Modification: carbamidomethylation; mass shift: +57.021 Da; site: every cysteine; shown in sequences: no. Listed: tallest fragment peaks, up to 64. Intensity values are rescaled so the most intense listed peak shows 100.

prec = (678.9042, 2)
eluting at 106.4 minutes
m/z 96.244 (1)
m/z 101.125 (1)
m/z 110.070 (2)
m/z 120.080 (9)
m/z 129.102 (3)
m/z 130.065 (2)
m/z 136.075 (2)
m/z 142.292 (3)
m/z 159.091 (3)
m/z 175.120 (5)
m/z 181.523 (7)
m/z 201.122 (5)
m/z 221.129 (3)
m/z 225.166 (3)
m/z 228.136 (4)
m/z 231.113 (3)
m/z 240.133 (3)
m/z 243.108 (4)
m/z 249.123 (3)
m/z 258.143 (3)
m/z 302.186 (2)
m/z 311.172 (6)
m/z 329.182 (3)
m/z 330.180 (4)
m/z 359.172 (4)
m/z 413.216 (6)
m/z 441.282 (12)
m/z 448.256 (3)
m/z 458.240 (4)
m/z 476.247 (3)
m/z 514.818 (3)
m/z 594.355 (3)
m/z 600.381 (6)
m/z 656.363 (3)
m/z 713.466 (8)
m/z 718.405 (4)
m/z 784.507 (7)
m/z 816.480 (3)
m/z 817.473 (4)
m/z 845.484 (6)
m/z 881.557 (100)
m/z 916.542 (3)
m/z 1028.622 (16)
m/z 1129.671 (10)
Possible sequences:
- AGVTFPALAQLLR, 99%
Chemical formula: C63H105N17O16
Monoisotopic mass: 1355.7925 Da
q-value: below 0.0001
From protein: UBA/TS-N domain-containing protein (TGME49_232180, S8F601)
Protein's organism: Toxoplasma gondii
Measured neutral mass: 1355.794 Da
Stretches of unproven order: A1-V3, A9-L12
Assigned peaks: 881.557 [y8], 1028.622 [y9], 441.282 [y8++], 1129.671 [y10], 120.080 [imm(F)], 713.466 [y6], 784.507 [y7], 311.172 [b4-H2O], 600.381 [y5], 175.120 [y1], 201.122 [int VT], 228.136 [b3], 458.240 [b5-H2O], 249.123 [int TF], 476.247 [b5], 240.133 [int GVT-H2O], 221.129 [int TF-CO], 329.182 [b4], 231.113 [int TF-H2O], 448.256 [a5], 514.818 [y9++], 258.143 [int GVT]

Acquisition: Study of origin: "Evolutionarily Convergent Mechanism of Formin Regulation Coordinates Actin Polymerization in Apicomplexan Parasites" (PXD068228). The sample originates from Toxoplasma gondii ME49. Sample details: strain: ME49; extract: in-gel tryptic digest. enzyme=trypsin. The instrument in this experiment was Orbitrap Eclipse.